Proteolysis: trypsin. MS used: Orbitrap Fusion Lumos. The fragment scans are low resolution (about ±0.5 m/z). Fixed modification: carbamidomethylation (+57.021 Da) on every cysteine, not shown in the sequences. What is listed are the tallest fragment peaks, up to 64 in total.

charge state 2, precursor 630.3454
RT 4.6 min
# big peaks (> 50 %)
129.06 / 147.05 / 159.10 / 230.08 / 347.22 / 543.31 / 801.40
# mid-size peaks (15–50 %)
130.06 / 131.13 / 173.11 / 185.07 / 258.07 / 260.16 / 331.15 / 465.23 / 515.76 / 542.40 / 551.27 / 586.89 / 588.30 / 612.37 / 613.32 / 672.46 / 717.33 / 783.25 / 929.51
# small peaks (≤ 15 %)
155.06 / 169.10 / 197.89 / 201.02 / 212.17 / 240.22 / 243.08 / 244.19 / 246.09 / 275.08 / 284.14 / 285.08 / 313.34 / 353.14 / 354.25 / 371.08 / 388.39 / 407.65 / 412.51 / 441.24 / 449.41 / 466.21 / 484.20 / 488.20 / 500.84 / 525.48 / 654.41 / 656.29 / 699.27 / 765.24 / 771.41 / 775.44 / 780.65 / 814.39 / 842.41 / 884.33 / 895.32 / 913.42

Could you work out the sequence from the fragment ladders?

Converting the precursor at m/z 630.3454 (2+) to neutral mass gives 1258.676 Da.

The y-ion series, read from the C-terminus, with a start of 19.018 (water plus a proton):
y1 147.05: +128.03 = K/Q
y2 260.16: +113.11 = L/I
y3 347.22: +87.06 = S
y5 543.31: +196.09 = a gap, perhaps P + V
y6 672.46: +129.15 = E
y7 801.40: +128.94 = E
y8 929.51: +128.11 = K/Q
Taking the last y ion from MH+ leaves 330.17 = an open gap

b ions: N-terminus first, starting mass one proton (1.007):
b2 159.10: +158.09 = a gap, perhaps A + S, or G + T
b3 230.08: +70.98 = A
b4 331.15: +101.07 = T
b6 588.30: +257.15 = a gap, perhaps A + W, or C(+57.02) + P, or E + K/Q, or R + T
b7 717.33: +129.03 = E
b8 814.39: +97.06 = P
b9 913.42: +99.03 = V
Subtract the last b ion from the whole peptide (MH+, less water): 328.25 = an open gap

The steps fix {158.09}AT(K/Q)EEPVSL(K/Q), where a mass stands for residues that they leave open. Mass does not tell L from I, so L stands for either.

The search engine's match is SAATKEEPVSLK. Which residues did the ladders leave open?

158.09 Da is SA, whose residues add up to 158.069.
Calculated mass 1258.677 Da; observed 1258.676 Da.

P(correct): 99%
Identified fragments: 129.06 [y1-H2O] | 131.13 [a2] | 147.05 [y1] | 159.10 [b2] | 212.17 [b3-H2O] | 230.08 [b3] | 243.08 [y2-NH3] | 260.16 [y2] | 331.15 [b4] | 347.22 [y3] | 407.65 [b8++] | 441.24 [b5-H2O] | 465.23 [y8++] | 500.84 [b10++] | 515.76 [y9++] | 543.31 [y5] | 551.27 [y10++] | 586.89 [y11++] | 588.30 [b6] | 654.41 [y6-H2O] | 672.46 [y6] | 699.27 [b7-H2O] | 717.33 [b7] | 801.40 [y7] | 814.39 [b8] | 913.42 [b9] | 929.51 [y8]